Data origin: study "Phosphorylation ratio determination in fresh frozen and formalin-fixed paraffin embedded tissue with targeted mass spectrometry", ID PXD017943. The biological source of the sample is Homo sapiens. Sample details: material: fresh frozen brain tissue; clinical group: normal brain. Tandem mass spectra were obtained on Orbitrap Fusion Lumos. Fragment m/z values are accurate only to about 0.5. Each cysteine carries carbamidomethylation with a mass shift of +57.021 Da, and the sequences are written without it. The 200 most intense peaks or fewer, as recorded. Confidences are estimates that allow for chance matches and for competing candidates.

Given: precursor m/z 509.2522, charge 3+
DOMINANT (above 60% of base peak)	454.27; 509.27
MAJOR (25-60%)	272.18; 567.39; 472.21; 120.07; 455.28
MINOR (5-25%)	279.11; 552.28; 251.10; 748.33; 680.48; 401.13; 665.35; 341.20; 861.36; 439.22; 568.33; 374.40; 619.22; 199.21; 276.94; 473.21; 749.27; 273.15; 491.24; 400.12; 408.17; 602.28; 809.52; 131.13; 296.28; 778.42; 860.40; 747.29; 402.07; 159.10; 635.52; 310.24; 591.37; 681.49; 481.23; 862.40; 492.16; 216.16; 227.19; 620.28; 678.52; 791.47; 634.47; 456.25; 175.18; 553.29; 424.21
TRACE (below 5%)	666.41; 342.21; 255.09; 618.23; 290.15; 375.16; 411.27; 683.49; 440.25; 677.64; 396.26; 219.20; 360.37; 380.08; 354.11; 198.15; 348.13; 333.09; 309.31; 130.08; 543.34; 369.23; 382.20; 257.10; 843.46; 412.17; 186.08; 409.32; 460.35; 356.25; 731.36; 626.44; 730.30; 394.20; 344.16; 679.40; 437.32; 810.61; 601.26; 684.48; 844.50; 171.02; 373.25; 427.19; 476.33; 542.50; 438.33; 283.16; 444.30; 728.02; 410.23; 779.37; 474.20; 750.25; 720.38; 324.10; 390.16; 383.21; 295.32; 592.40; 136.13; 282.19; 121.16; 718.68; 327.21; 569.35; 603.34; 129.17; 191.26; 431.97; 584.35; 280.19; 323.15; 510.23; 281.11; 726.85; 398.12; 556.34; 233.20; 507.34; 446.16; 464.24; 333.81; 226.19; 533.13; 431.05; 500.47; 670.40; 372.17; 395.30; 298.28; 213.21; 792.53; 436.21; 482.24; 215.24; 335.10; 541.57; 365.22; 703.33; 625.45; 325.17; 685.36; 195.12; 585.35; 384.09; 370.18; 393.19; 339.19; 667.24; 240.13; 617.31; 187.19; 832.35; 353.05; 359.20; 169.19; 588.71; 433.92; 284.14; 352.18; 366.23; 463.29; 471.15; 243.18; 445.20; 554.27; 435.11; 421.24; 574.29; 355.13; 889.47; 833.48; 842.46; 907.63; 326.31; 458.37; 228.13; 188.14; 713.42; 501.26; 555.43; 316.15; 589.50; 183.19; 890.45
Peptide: M(ox)ESDRLIIS(ph)LPR [0.90]; alternatively M(ox)ESDRLIILS(ph)PR [0.05]
Formula: C61H109N18O23PS; Calculated mass: 1524.7371 Da; Precursor error: -1.5 ppm; Backbone bonds with an ion: 4 of 11; Taxon: Homo sapiens; Neutral mass: 1524.735 Da
Matched peaks (best match): 454.27 y4-H3PO4; 272.18 y2; 567.39 y5-H3PO4; 120.07 a1; 455.28 y4-H3PO4 13C; 552.28 y4; 748.33 b6; 680.48 y6-H3PO4; 665.35 y5; 861.36 b7; 568.33 y5-H3PO4 13C; 276.94 b2 or y4^2; 749.27 b6 13C; 778.42 y6; 681.49 y6-H3PO4 13C; 862.40 b7 13C; 553.29 y4 13C; 666.41 y5 13C; 779.37 y6 13C